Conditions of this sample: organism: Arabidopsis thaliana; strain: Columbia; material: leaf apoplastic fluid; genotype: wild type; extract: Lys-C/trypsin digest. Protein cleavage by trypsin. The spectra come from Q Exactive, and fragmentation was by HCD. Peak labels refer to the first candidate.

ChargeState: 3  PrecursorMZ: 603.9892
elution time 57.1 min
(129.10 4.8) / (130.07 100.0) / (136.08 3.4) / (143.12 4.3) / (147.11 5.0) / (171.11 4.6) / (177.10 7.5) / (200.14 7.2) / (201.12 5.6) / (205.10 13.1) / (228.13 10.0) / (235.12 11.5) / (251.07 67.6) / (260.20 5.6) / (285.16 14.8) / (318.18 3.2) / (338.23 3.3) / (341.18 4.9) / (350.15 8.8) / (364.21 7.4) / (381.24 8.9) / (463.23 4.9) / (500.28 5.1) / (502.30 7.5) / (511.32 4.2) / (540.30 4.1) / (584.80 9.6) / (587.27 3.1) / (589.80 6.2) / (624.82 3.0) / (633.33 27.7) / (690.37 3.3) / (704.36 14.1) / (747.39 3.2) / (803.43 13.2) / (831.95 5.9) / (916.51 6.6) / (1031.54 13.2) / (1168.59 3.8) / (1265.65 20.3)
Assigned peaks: 147.11 y1; 260.20 y2; 502.30 y5; 704.36 y7; 803.43 y8; 916.51 y9; 1031.54 y10; 1168.59 y11; 584.80 y11++; 1265.65 y12; 633.33 y12++; 831.95 y16++; 205.10 b2; 318.18 b3; 129.10 y1-H2O; 177.10 a2; 285.16 GLN internal; 350.15 PHD internal; 463.23 IPHD internal
Plausible peptides: {"FGLNIPHDIVSDNGALK": 0.99}
Modifications: none | Precursor error: +2.0 ppm | Backbone bonds with an ion: 12 of 16 | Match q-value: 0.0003 | Neutral mass: 1808.946 Da | Stretches of unproven order: N4-I5, S11-D12, N13-A15